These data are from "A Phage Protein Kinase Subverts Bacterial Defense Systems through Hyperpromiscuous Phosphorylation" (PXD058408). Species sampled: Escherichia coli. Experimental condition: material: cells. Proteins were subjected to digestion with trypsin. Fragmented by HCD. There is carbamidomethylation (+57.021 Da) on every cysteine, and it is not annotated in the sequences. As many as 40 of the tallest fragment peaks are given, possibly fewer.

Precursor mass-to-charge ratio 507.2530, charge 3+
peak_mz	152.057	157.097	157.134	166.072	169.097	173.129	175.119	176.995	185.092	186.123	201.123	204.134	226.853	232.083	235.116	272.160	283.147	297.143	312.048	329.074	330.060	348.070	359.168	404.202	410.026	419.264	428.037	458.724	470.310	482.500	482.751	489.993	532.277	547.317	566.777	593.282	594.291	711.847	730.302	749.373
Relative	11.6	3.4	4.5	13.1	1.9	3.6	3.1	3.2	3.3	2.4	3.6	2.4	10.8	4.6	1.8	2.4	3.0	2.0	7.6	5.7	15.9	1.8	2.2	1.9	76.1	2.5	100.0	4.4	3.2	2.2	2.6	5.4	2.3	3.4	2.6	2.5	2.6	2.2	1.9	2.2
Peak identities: 204.134: y2, 186.123: y2-H2O
Best hit: AQLNDATFAASPEGK
Confidence: 0.60
Runners-up: something else (0.40)
Precursor neutral mass: 1518.737 Da